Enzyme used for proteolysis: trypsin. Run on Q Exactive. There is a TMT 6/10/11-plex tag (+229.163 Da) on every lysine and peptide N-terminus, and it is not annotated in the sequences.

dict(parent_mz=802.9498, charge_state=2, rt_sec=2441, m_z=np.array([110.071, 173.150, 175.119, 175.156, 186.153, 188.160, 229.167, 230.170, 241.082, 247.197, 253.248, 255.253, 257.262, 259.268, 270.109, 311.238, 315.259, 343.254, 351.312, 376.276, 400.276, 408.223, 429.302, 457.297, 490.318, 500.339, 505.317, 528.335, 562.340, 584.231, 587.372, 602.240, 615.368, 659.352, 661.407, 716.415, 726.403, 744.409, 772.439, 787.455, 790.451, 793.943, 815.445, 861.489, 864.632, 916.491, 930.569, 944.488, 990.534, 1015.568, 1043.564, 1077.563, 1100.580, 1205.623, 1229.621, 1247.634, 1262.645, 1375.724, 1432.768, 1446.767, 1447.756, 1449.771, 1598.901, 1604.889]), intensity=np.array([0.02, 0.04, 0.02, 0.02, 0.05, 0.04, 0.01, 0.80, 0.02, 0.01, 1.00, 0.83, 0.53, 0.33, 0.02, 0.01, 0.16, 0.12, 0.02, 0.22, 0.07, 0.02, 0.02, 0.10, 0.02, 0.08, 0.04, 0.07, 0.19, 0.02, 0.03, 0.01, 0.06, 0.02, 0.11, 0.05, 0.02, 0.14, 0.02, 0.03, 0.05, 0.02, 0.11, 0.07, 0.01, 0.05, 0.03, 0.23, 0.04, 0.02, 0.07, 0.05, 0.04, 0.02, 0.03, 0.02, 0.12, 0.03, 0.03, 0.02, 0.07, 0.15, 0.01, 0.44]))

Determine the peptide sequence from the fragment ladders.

The precursor ion at m/z 802.9498 carries charge 2+, so its neutral mass is 1603.885 Da.

y series, reading in from the C-terminus, initial value water plus a proton (19.018):
y1 376.276: +357.258 = K(+229.16)
y2 505.317: +129.041 = E
y3 562.340: +57.023 = G
y4 661.407: +99.067 = V
y5 790.451: +129.044 = E
y6 861.489: +71.038 = A
y7 990.534: +129.045 = E
y8 1077.563: +87.029 = S
y? 1205.623: +128.060 = a gap that may be Q, or A + G (this step gives no order)
y? 1262.645: +57.022 = G
From the final y ion to the full peptide (MH+): 342.25 = L/I with the terminal +229.16

Reading the b ions from the N-terminus, with a proton (1.007) as the start:
b1 343.254: +342.247 = L/I with the terminal +229.16
b2 400.276: +57.022 = G
b3 457.297: +57.021 = G
b4 528.335: +71.038 = A
b5 615.368: +87.033 = S
b6 744.409: +129.041 = E
b7 815.445: +71.036 = A
b8 944.488: +129.043 = E
b9 1043.564: +99.076 = V
b10 1100.580: +57.016 = G
b11 1229.621: +129.041 = E
Mass difference, last b ion to MH+ minus H2O: 357.26 = K(+229.16)

This spectrum was matched to IGGASEAEVGEK, which has a computed mass of 1603.882 Da. The masses do not tell L from I, so that choice is not read from the ladders.

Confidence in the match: confident, 99%
Peaks accounted for: whole tag = 230.170; a1 = 315.259; b1 = 343.254; y1 = 376.276; b2 = 400.276; a3 = 429.302; b3 = 457.297; a4 = 500.339; y2 = 505.317; b4 = 528.335; y3 = 562.340; a5 = 587.372; b5 = 615.368; y4 = 661.407; a6 = 716.415; b6-18 = 726.403; b6 = 744.409; y5-18 = 772.439; a7 = 787.455; y5 = 790.451; precursor-18(2+) = 793.943; b7 = 815.445; y6 = 861.489; a8 = 916.491; b8 = 944.488; y7 = 990.534; a9 = 1015.568; b9 = 1043.564; y8 = 1077.563; b10 = 1100.580; y10 = 1205.623; b11 = 1229.621; y11 = 1262.645; precursor = 1604.889